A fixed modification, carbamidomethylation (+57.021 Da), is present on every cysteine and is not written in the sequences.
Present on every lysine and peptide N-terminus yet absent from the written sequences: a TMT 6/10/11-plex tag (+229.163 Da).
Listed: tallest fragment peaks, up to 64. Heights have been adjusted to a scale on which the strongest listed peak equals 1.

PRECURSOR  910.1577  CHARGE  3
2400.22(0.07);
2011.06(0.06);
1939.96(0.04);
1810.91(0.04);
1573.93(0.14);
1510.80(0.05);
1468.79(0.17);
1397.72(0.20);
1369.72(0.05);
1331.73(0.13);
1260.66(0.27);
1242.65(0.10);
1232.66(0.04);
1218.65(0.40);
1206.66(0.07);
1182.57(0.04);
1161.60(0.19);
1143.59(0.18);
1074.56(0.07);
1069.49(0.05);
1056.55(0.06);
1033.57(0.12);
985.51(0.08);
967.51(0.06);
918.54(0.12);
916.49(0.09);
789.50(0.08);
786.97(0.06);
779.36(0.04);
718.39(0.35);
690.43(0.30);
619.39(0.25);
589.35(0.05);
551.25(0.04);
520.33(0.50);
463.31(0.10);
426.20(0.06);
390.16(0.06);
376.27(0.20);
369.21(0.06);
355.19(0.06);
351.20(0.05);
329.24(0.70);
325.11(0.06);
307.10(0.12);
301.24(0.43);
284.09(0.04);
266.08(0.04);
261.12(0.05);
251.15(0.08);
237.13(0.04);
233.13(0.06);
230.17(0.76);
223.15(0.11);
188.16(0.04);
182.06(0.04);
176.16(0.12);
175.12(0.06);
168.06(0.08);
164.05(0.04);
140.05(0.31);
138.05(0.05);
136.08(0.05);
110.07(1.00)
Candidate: VPYEPTSASVHIGQDEVAVGSK (prob. 99%)
Modifications: only the fixed ones
Calculated mass: 2727.4485 Da
Precursor mass error: +1.0 ppm
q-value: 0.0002
Source protein: Actin-interacting protein 1 (NEMVEDRAFT_v1g164461, A7RZB4)
Position in protein: 444-465
Taxon: Nematostella vectensis
Stretches of unproven order: P2-Y3, P5-T6, S7-A8, G13-Q14
Assigned peaks: immonium H 110.07, immonium Y 136.08, y_2-H2O++ 223.15, tag ion 230.17, int(PY-CO) 233.13, int(VH) 237.13, int(HI) 251.15, int(PY) 261.12, a_1+ 301.24, b_1+ 329.24, y_1+ 376.27, int(PYE) 390.16, y_2+ 463.31, y_3+ 520.33, b_3+ 589.35, y_4+ 619.39, y_5+ 690.43, b_4+ 718.39, y_6+ 789.50, b_6+ 916.49, y_7+ 918.54, b_7-H2O+ 985.51, y_8+ 1033.57, b_8-H2O+ 1056.55, b_8+ 1074.56, b_9-H2O+ 1143.59, b_9+ 1161.60, y_10+ 1218.65, a_10+ 1232.66, b_10-H2O+ 1242.65, b_10+ 1260.66, y_11+ 1331.73, a_11+ 1369.72, b_11+ 1397.72, y_12+ 1468.79, b_12+ 1510.80, b_15+ 1810.91, b_16+ 1939.96, y_18+ 2011.06, y_21+ 2400.22

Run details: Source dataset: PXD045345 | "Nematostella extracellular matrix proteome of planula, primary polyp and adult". The origin of the sample is Nematostella vectensis. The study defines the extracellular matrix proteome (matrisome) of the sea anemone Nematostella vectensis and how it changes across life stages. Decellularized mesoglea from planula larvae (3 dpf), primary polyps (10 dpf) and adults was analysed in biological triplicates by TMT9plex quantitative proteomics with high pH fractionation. Recorded for this sample: material: decellularized mesoglea (extracellular matrix). Protease for the digest: trypsin. Note that the instrument was Q Exactive.